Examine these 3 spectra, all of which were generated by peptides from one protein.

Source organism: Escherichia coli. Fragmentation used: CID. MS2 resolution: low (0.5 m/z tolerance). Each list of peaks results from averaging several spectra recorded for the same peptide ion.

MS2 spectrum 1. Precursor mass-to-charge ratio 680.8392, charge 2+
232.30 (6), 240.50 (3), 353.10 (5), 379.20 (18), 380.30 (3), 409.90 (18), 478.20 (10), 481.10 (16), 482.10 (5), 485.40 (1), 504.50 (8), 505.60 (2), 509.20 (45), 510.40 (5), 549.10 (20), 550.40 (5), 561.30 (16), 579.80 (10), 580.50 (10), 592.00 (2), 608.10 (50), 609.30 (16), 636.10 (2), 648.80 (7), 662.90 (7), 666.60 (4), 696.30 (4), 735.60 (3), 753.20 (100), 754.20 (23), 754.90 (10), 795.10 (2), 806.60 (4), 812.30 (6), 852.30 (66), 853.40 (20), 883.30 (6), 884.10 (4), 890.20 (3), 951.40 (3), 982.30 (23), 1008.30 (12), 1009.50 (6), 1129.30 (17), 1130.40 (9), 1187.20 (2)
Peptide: Q(pyro)QIGVVGM(ox)AVM(ox)GR
How sure: firm
Close rivals: none in contention
Peak labels:
353.10  b3
379.20  y3
380.30  y3 13C
409.90  b4
478.20  y4
481.10  a5
509.20  b5
510.40  b5 13C
549.10  y5
561.30  y11 2+
608.10  b6
696.30  y6
753.20  y7
754.20  y7 13C
795.10  b8-NH3
812.30  b8
852.30  y8
853.40  y8 13C
883.30  b9
951.40  y9
982.30  b10
1008.30  y10
1129.30  b11
1130.40  b11 13C

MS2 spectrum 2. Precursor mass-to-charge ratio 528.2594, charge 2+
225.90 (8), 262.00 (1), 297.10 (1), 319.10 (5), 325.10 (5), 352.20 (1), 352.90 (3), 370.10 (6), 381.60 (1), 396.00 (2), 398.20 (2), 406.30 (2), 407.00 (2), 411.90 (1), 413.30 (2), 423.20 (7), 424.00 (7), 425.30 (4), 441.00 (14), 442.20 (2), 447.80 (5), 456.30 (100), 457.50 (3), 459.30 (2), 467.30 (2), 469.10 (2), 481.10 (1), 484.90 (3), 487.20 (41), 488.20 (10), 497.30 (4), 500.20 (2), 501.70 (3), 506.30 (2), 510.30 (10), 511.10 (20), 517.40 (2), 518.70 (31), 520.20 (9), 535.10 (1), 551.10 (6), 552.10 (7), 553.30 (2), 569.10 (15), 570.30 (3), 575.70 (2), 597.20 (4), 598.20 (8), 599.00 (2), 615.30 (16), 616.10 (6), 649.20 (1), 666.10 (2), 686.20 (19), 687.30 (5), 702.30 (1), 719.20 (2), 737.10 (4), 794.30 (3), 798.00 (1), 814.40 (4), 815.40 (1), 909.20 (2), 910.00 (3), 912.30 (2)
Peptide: SGPQAQPAGDK
How sure: firm
Close rivals: none in contention
Peak labels:
319.10  y3
370.10  b4
423.20  b5-H2O
441.00  b5
456.30  y9 2+
469.10  y5-H2O
484.90  y10 2+
487.20  y5
488.20  y5 13C
520.20  p-NH3 2+
551.10  b6-H2O
552.10  b6-NH3
569.10  b6
597.20  y6-H2O
598.20  y6-NH3
615.30  y6
686.20  y7
687.30  y7 13C
737.10  b8
794.30  b9
814.40  y8
815.40  y8 13C

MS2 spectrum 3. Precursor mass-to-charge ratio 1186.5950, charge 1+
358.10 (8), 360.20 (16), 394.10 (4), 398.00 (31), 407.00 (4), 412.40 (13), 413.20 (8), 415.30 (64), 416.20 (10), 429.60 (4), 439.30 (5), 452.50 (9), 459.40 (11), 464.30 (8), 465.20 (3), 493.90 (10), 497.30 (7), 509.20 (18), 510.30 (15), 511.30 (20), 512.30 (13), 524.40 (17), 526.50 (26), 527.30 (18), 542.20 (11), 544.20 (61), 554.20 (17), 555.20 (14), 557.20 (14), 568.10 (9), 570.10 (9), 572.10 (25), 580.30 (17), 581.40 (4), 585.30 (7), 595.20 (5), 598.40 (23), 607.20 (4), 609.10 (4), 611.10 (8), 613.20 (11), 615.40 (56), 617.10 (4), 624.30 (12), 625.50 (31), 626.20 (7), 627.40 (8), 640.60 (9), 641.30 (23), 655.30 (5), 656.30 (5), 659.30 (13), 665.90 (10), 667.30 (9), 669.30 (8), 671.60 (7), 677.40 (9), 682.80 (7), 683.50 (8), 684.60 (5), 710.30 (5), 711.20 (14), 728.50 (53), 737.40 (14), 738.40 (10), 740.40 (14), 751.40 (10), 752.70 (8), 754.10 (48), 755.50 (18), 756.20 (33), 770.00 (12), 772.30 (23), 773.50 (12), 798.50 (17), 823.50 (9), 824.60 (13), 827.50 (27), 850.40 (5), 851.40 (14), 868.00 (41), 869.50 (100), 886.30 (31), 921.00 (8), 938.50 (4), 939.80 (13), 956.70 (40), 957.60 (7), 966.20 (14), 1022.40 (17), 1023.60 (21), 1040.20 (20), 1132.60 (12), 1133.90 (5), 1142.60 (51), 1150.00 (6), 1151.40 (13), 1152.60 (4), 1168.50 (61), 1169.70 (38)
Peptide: TEEVIAENPGK
How sure: firm
Close rivals: none in contention
Peak labels:
360.20  b3
415.30  y4
416.20  y4 13C
544.20  y5 or a5
554.20  b5-H2O
615.40  y6 or a6
625.50  b6-H2O
728.50  y7
754.10  b7-H2O
772.30  b7
827.50  y8
886.30  b8
956.70  y9
957.60  y9 13C
1022.40  b10-H2O
1168.50  p-H2O

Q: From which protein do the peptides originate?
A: 6-phosphogluconate dehydrogenase, decarboxylating (gnd, P00350).

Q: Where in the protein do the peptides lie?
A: QQIGVVGMAVMGR (4-16), TEEVIAENPGK (39-49), SGPQAQPAGDK (304-314).

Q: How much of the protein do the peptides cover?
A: In residues: 35 of 468, or 7%.